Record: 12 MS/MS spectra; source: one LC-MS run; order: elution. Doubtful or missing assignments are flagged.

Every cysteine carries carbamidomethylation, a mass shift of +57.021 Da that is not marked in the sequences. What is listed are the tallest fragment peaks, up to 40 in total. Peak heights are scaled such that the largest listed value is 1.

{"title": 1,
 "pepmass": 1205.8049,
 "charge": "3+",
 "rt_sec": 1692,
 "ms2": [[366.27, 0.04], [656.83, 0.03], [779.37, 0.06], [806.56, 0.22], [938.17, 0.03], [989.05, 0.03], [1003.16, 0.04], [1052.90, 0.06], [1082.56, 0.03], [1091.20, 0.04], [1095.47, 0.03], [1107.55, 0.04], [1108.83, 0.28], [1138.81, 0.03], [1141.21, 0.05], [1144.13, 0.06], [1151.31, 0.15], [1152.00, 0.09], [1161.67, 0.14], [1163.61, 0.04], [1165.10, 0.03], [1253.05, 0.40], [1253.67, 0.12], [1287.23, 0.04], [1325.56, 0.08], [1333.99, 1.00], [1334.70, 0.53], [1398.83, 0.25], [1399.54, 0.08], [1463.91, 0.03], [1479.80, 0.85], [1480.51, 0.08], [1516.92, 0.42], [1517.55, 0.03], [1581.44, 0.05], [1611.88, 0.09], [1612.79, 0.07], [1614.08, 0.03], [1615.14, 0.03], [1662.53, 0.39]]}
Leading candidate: unidentified
Precursor neutral mass: 3614.393 Da

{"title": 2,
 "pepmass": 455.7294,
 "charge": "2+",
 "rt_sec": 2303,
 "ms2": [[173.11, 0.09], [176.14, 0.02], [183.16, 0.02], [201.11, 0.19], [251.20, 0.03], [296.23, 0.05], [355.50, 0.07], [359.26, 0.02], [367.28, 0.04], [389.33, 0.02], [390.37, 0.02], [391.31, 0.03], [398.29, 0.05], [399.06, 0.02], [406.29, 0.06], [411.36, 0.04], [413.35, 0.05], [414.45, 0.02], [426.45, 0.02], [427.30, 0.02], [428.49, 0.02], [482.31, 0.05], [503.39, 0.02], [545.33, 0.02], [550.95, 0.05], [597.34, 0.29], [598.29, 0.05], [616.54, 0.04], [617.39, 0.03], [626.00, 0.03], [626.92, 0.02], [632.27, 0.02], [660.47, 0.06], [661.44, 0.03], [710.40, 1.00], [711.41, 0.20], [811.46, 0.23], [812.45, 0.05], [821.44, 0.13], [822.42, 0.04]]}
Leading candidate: VTIDDGYK
Match confidence: 0.90
Intensity explained: 72% | Organism: Mesomycoplasma hyopneumoniae | Precursor neutral mass: 909.444 Da
Peak annotations: y6 710.40, y5 597.34, y7 811.46, y6 isotope 711.41, b2 201.11, a2 173.11, y7(2+) 406.29, y4 482.31, y7 isotope 812.45, y5 isotope 598.29, b3-H2O 296.23, y3 367.28, b4-H2O 411.36, b2-H2O 183.16

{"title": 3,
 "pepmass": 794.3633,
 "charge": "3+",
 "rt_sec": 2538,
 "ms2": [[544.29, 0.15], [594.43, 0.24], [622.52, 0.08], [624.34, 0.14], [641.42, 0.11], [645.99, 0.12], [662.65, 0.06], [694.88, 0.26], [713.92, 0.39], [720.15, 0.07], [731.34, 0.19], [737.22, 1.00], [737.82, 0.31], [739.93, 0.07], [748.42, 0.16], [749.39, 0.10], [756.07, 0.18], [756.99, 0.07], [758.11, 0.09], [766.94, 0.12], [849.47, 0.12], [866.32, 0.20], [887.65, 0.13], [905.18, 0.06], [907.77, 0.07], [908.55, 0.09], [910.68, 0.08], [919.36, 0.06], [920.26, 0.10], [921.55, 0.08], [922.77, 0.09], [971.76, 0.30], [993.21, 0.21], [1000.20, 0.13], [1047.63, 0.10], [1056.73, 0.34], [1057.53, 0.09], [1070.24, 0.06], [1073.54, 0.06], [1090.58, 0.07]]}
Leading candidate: unidentified
Precursor neutral mass: 2380.068 Da

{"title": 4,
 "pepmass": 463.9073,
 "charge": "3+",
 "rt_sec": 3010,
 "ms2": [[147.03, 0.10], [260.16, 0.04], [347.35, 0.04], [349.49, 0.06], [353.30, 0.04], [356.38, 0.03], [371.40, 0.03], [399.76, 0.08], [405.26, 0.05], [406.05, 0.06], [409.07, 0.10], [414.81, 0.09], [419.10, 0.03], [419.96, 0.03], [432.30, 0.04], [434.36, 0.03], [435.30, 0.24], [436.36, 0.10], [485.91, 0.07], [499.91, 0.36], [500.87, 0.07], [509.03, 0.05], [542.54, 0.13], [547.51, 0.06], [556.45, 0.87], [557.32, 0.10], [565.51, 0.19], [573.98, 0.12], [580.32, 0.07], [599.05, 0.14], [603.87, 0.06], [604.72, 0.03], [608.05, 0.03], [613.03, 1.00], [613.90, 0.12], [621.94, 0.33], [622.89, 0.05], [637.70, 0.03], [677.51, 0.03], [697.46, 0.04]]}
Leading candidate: not identified
Precursor neutral mass: 1388.700 Da

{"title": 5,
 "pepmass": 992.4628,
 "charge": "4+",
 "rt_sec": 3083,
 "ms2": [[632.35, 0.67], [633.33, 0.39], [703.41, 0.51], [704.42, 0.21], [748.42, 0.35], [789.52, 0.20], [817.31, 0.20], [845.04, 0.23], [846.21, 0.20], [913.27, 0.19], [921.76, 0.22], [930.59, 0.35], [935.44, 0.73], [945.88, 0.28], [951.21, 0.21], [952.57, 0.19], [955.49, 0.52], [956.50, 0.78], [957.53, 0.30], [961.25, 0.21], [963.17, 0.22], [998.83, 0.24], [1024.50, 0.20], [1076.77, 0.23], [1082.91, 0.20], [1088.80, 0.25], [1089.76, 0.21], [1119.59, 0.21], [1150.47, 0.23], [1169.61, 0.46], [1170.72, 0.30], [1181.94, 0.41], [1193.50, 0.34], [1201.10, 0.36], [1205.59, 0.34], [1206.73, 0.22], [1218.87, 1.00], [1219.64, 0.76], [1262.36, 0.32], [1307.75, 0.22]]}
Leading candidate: GQSQSQQTQPVSTSSPQTSQNSVSNSTSSTNLALENEK
Match confidence: 0.60
Precursor neutral mass: 3965.822 Da
Peak annotations: y23(2+) 1218.87, y5 632.35, b9-H2O 955.49, y6 703.41, b11 1169.61, y8 930.59, y11 1205.59, y24(2+) 1262.36, b11 isotope 1170.72, y11 isotope 1206.73, y6 isotope 704.42

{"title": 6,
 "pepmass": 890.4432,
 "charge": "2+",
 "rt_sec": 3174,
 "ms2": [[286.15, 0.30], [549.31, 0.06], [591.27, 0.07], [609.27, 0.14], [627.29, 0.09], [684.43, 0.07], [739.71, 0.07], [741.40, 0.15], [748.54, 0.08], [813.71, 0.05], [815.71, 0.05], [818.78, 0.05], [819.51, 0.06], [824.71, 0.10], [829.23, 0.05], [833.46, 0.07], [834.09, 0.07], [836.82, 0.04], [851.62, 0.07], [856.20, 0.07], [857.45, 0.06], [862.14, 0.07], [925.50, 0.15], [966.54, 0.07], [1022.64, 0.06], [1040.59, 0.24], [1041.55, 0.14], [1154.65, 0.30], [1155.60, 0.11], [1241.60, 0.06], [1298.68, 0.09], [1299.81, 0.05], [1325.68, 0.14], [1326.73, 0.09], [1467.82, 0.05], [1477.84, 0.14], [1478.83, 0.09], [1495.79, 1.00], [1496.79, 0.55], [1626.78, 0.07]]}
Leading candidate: no peptide assigned
Precursor neutral mass: 1778.872 Da

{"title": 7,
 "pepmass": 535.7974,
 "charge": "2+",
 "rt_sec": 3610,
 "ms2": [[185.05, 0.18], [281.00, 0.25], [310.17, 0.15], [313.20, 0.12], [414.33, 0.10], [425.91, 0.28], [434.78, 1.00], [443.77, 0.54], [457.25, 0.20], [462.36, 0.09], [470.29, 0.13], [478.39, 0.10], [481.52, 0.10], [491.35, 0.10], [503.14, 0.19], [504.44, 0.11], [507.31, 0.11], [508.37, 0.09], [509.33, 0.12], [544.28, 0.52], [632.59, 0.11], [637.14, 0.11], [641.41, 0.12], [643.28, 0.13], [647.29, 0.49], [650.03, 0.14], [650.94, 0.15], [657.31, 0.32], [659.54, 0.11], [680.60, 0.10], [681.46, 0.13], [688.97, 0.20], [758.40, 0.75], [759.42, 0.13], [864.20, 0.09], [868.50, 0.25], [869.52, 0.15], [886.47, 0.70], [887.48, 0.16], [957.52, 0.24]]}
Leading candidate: IAQTISFYK
Match confidence: 0.99
Intensity explained: 58% | Organism: Mesomycoplasma hyopneumoniae | Precursor neutral mass: 1069.580 Da
Peak annotations: y7-H2O(2+) 434.78, y6 758.40, y7 886.47, y7(2+) 443.77, y4 544.28, y5 657.31, y8 957.52, y3 457.25, b2 185.05, y7 isotope 887.48, y2 310.17, y6 isotope 759.42, b5-H2O 509.33, b3 313.20, b4 414.33

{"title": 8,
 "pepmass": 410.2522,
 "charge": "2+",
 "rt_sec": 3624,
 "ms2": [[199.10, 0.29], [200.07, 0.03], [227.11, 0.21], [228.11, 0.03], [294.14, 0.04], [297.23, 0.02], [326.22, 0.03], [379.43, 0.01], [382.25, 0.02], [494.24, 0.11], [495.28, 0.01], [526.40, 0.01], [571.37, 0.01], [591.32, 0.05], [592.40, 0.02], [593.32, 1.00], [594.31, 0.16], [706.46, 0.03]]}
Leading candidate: LIVAEFK
Match confidence: 0.80
Precursor neutral mass: 818.490 Da
Peak annotations: y5 593.32, a2 199.10, b2 227.11, y5 isotope 594.31, y4 494.24, y2 294.14, b3 326.22, y6 706.46, y4 isotope 495.28, b5 526.40

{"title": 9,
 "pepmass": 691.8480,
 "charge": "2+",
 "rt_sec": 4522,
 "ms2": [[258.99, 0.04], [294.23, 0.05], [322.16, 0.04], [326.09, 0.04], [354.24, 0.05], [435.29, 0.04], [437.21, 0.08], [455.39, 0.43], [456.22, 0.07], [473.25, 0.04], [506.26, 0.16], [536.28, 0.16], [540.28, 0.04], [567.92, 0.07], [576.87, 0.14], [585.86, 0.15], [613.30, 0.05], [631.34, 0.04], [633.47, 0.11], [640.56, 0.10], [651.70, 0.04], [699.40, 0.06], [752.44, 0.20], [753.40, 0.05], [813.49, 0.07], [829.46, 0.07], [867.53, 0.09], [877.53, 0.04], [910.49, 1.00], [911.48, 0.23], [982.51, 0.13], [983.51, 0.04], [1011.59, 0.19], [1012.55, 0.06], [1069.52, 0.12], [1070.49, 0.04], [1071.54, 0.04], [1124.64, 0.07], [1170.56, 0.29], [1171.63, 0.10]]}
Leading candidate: VLTSDDPDFVFK
Match confidence: 0.98
Intensity explained: 34% | Organism: Mesomycoplasma hyopneumoniae | Precursor neutral mass: 1381.681 Da
Peak annotations: y10 1170.56, y6 752.44, y10(2+) 585.86, y10-H2O(2+) 576.87, y8 982.51, y9 1069.52, y11-H2O(2+) 633.47, y10 isotope 1171.63, y7 867.53, y6 isotope 753.40, b6-H2O 613.30, y2 294.23, y4 540.28, y9 isotope 1070.49, y8 isotope 983.51, b6 631.34

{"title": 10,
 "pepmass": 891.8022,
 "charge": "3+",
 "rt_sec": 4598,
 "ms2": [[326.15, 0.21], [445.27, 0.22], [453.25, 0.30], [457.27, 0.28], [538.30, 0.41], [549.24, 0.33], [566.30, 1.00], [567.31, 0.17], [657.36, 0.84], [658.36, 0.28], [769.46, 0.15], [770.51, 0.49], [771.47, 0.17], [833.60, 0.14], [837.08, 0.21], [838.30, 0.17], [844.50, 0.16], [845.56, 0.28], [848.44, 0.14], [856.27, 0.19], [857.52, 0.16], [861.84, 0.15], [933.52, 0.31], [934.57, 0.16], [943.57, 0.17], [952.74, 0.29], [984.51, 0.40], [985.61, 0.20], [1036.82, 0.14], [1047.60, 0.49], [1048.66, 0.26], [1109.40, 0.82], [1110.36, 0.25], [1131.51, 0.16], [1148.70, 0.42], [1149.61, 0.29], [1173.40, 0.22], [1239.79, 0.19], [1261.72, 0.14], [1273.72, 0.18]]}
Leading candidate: KAEGAPSQQSPTTELTNYLPDLGKK
Match confidence: 0.90
Intensity explained: 61% | Organism: Mesomycoplasma hyopneumoniae | Precursor neutral mass: 2672.385 Da
Peak annotations: y6 657.36, y20(2+) 1109.40, y7 770.51, y9 1047.60, y10 1148.70, b10 984.51, y8 933.52, b18(2+) 952.74, y10 isotope 1149.61, y15(2+) 845.56, y6 isotope 658.36, b5 457.27, y9 isotope 1048.66, y22(2+) 1173.40, y4 445.27, b10 isotope 985.61, y7 isotope 771.47, b18-H2O(2+) 943.57, y8 isotope 934.57, b8 769.46, b17-H2O(2+) 861.84, y11 1261.72

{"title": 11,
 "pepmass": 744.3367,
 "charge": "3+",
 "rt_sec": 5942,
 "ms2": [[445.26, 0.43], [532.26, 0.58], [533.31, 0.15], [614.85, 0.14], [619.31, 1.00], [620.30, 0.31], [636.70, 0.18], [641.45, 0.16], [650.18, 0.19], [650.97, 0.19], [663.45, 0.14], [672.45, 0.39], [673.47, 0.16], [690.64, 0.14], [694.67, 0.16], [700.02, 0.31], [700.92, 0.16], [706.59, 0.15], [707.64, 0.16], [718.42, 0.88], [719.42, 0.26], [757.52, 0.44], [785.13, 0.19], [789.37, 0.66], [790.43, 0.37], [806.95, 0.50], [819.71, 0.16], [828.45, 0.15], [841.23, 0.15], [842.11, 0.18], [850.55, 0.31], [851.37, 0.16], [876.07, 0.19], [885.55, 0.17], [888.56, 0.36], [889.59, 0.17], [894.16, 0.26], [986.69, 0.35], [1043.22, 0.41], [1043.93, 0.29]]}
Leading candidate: not identified
Precursor neutral mass: 2229.988 Da

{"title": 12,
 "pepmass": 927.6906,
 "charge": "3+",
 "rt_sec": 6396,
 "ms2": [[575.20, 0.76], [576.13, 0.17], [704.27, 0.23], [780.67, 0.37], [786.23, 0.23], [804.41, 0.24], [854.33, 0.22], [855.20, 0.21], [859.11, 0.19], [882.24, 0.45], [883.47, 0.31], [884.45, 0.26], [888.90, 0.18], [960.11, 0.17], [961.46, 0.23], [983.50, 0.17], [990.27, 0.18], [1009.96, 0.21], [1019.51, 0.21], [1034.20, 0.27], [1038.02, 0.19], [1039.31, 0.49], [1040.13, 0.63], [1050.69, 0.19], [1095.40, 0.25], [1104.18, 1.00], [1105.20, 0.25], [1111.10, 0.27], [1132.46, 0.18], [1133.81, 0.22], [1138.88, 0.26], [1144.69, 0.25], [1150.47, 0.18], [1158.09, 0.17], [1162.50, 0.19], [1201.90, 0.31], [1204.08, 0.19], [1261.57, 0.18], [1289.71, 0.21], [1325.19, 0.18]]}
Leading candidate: NNSQDDEDPFADWDLSDIEPDNDD
Match confidence: 0.60
Precursor neutral mass: 2780.050 Da
Peak annotations: b19(2+) 1104.18, y5 575.20, b18(2+) 1039.31, b15(2+) 882.24, y6 704.27, b7-NH3 786.23, y9 1019.51, b10 1162.50, y10 1132.46, y5 isotope 576.13

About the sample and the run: The study's record names Mesomycoplasma hyopneumoniae 232 and Mycoplasma feriruminatoris. Conditions of this sample: strain: 232; material: cells; medium: Hayflick medium without glucose with 0.5% sodium pyruvate; time: 48 h growth. Peptides were generated by digestion with trypsin. The peptide ions were fragmented by CID; the mass spectrometer was LTQ Orbitrap Velos. Fragment m/z values are accurate only to about 0.5.